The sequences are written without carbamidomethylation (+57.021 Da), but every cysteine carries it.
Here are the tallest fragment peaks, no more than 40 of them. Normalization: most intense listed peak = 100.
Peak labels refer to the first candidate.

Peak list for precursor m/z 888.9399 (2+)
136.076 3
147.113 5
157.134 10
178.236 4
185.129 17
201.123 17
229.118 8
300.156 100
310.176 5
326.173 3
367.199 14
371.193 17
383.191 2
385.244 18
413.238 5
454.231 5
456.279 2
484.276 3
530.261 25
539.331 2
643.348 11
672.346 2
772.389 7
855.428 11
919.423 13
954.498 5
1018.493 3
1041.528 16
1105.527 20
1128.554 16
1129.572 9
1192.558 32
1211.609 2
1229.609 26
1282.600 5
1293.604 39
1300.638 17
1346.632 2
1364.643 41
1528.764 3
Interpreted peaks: y1 (147.11), y2 (310.18), y3 (367.20), y4 (530.26), y5 (643.35), y6 (772.39), y7 (919.42), y8 (1018.49), y9 (1105.53), y10 (1192.56), y11 (1293.60), y12 (1364.64), b2 (185.13), b3 (300.16), b4 (413.24), b5 (484.28), y7-CH4SO (855.43), y8-CH4SO (954.50), y9-CH4SO (1041.53), y10-CH4SO (1128.55), y12-CH4SO (1300.64), y12-H2O (1346.63), y14-CH4SO (1528.76), b12-H2O (1229.61), a2 (157.13), a4 (385.24), a5 (456.28), int DI-CO (201.12), int DI (229.12), int ADIA (371.19), immonium Y (136.08)
Candidates:
- IADIATSSVM(ox)ELYGYK (confidence 99%)
Chemical formula: C79H125N17O27S
Theoretical neutral mass: 1775.8652 Da
Precursor mass error: +0.1 ppm
Matched intensity: 94%
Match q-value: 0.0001
Organism: Trichoplusia ni
Observed mass: 1775.865 Da

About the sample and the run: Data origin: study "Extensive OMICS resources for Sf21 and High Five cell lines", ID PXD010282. The study covers Spodoptera frugiperda and Trichoplusia ni. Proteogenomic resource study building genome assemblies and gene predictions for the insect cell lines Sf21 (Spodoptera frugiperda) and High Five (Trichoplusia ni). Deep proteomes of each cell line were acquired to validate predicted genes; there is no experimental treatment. Recorded for this sample: strain: High Five; material: cells; extract: tryptic peptides, high pH reversed-phase prefractionated; method: MaxQuant Andromeda peak list, HCD FTMS. Cleavage enzyme: trypsin. These are deconvoluted peaks, so an ion of higher charge, the precursor included, can appear at its 1+ m/z.